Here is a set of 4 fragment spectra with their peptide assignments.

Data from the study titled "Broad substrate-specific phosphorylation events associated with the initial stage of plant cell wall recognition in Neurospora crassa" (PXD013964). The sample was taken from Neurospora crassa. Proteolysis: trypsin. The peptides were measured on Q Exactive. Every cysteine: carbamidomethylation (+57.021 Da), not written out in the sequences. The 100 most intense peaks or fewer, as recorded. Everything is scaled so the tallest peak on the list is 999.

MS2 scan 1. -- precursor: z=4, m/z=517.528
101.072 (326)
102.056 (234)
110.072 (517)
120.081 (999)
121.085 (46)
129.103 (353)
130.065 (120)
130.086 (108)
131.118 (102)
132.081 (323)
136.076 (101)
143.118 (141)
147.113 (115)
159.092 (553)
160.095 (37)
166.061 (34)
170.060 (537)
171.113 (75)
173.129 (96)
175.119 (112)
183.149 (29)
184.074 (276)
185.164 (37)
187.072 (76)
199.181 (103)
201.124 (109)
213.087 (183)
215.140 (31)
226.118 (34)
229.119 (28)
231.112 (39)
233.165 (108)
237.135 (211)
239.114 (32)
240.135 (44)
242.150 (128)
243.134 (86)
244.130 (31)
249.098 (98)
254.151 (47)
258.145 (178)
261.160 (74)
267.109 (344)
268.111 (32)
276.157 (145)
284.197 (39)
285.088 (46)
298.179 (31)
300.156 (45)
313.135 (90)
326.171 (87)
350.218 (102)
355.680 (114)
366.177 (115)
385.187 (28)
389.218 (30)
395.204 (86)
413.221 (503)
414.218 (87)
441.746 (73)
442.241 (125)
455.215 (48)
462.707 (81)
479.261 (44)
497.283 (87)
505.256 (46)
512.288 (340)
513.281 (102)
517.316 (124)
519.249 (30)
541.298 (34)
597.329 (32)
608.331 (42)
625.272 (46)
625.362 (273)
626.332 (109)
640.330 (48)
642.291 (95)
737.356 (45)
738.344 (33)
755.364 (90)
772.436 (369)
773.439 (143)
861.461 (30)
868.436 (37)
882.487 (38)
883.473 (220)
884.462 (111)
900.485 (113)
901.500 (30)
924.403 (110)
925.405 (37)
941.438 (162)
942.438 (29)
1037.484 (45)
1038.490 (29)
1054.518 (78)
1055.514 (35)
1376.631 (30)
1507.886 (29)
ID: WDKPDIEGLIQFLVHEK, probability 99%
What each peak is:
immonium F	120.081
immonium W	159.092
immonium H	110.072
y(3)	413.221
y(6)	772.436
y(1)-H2O	129.103
int HE	267.109
y(4)	512.288
immonium Q	101.072
y(5)	625.362
immonium E	102.056
y(7)-NH3	883.473
int VH	237.135
int PD	213.087
y(6) 3+	258.145
b(8)	941.438
y(2)	276.157
y(6) isotope	773.439
int GL-CO	143.118
int IQ	242.150
y(7)-NH3 2+	442.241
int VHE	366.177
y(1)	147.113
y(7)	900.485
b(8)-NH3	924.403
int DI-CO	201.124
y(1)-NH3	130.086
int FL-CO	233.165
precursor-NH3 4+	513.281
int LVH	350.218
int HE-H2O	249.098
b(5)	642.291
b(5)-NH3 2+	313.135
b(6)	755.364
int PDI	326.171
y(3)-H2O	395.204
int IE	243.134
b(8)-NH3 2+	462.707
b(9)	1054.518
int EG	187.072
int GL	171.113
int FL	261.160
y(7)-H2O 2+	441.746
int PDIE	455.215
immonium F isotope	121.085
b(5)-NH3	625.272
b(9)-NH3	1037.484
b(6)-H2O	737.356
int IEG	300.156
int LVHE	479.261
y(5)-NH3	608.331
int GLI	284.197
y(7)-H2O	882.487
b(8)-NH3 isotope	925.405
immonium W isotope	160.095
b(9) isotope	1055.514
b(6)-NH3	738.344
int HE-CO	239.114
int HE isotope	268.111
int IE-CO	215.140
int DK	244.130
int IQF	389.218
b(9)-NH3 2+	519.249
b(8) isotope	942.438
b(9)-NH3 isotope	1038.490
int DI	229.119

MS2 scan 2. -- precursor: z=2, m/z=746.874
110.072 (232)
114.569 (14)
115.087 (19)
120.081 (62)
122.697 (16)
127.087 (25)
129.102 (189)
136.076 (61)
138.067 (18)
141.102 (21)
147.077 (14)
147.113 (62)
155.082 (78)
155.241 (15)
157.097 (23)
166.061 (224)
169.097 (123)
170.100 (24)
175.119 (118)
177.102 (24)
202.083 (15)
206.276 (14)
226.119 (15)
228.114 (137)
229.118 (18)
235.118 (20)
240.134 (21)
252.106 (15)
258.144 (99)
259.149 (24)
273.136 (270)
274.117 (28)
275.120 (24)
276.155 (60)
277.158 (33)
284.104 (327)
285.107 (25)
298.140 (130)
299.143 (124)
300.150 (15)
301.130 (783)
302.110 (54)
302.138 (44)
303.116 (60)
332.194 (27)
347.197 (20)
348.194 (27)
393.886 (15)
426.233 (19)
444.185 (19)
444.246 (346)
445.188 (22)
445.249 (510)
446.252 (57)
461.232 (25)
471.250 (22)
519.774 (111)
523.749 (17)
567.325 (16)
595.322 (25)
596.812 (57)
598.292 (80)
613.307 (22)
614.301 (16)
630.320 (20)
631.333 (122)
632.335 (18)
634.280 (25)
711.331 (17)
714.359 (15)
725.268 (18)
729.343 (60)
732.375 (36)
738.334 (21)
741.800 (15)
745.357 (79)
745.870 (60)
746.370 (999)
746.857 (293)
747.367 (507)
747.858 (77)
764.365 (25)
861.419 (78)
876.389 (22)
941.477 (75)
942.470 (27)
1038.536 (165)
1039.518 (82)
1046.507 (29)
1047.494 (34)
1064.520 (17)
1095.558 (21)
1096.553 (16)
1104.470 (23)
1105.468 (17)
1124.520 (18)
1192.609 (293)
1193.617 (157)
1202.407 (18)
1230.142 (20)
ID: YHPGPPVFHEGQK, probability 99%
What each peak is:
b(2)	301.130
y(11)	1192.609
a(2)	273.136
immonium H	110.072
y(1)-H2O	129.102
y(9)	1038.536
y(11) isotope	1193.617
y(9) 2+	519.774
y(2)-NH3	258.144
y(5)	598.292
y(8)	941.477
immonium F	120.081
y(1)	147.113
immonium Y	136.076
y(11) 2+	596.812
y(3)	332.194
int PGPPVF	595.322
y(4)	461.232
y(2)-NH3 isotope	259.149
y(8) 2+	471.250
y(10)	1095.558
y(10) isotope	1096.553

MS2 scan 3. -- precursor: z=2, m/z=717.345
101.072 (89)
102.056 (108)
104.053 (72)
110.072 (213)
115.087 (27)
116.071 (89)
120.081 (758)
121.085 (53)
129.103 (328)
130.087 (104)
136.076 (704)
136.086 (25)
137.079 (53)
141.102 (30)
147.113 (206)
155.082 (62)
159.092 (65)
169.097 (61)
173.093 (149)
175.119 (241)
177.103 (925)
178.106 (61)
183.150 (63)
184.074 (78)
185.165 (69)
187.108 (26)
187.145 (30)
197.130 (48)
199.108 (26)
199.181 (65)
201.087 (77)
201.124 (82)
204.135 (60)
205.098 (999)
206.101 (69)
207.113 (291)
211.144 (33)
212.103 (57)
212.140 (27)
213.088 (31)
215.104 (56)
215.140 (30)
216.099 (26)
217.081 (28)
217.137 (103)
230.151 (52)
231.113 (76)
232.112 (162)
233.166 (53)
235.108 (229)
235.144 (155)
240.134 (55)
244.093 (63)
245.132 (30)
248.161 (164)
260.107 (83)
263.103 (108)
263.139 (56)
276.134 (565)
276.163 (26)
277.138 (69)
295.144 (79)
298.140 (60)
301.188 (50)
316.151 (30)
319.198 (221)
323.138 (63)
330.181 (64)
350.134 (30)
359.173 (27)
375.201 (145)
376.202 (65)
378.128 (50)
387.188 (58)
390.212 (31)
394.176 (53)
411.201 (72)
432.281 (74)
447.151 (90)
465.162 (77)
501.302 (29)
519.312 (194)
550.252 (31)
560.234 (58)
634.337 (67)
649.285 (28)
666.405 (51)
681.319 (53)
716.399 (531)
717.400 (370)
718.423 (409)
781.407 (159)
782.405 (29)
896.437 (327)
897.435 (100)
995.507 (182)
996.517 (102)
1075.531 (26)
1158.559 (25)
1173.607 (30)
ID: GFAYVDFDSLATK, probability 90%
What each peak is:
b(2)	205.098
a(2)	177.103
immonium F	120.081
immonium Y	136.076
b(3)	276.134
y(1)-H2O	129.103
y(8)	896.437
int AY-CO	207.113
int AY	235.108
y(3)	319.198
y(1)	147.113
y(5)	519.312
y(9)	995.507
y(2)	248.161
y(7)	781.407
int YV-CO	235.144
int AT	173.093
int DF	263.103
y(1)-NH3	130.087
y(9) isotope	996.517
y(8) isotope	897.435
int SL	201.124
int DFDS	465.162
y(4)	432.281
b(2) isotope	206.101
b(3) isotope	277.138
y(6)	634.337
int AT-H2O	155.082
a(2) isotope	178.106
int DSL-H2O	298.140
int DSLA	387.188
int VD	215.104
int YV	263.139
immonium Y isotope	137.079
immonium F isotope	121.085
y(2)-H2O	230.151
int DFD	378.128
y(3)-H2O	301.188
int FDS	350.134
int DSL	316.151
y(5)-H2O	501.302
y(7) isotope	782.405
int VD-CO	187.108
y(10)	1158.559

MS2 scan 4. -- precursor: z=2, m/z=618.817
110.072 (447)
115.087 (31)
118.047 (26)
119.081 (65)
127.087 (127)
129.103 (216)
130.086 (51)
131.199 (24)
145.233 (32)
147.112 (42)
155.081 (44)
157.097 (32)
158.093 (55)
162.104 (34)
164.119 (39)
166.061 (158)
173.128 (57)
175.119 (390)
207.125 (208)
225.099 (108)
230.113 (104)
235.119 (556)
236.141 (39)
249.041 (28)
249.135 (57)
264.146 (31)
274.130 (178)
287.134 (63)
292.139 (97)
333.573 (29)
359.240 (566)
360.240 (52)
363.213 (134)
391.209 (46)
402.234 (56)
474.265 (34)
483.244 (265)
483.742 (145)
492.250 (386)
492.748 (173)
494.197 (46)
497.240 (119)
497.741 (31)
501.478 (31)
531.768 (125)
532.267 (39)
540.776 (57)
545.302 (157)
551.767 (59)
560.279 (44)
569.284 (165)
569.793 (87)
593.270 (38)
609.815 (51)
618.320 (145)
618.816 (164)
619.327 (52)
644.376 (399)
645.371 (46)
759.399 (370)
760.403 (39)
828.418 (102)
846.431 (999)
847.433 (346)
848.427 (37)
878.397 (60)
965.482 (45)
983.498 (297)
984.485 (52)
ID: VGPHSDVADLAR, probability 99%
What each peak is:
y(8)	846.431
y(3)	359.240
int PH	235.119
immonium H	110.072
y(6)	644.376
y(1)	175.119
y(9) 2+	492.250
y(7)	759.399
y(8) isotope	847.433
y(9)	983.498
y(9)-H2O 2+	483.244
a(2)	129.103
int PH-CO	207.125
y(9) 2+ isotope	492.748
y(11) 2+	569.284
precursor 2+	618.816
y(5)	545.302
y(9)-H2O 2+ isotope	483.742
a(4)	363.213
int GP-CO	127.087
b(11) 2+	531.768
int HS	225.099
y(8)-H2O	828.418
int GPH	292.139
b(9)	878.397
y(10) 2+	540.776
y(1)-NH3	158.093
y(3) isotope	360.240
precursor-H2O 2+	609.815
b(4)	391.209
y(9)-H2O	965.482
y(11)-H2O 2+	560.279
int GP	155.081
b(11) 2+ isotope	532.267
b(3)-H2O	236.141
y(7) isotope	760.403
b(6)	593.270
y(4)	474.265
b(2)	157.097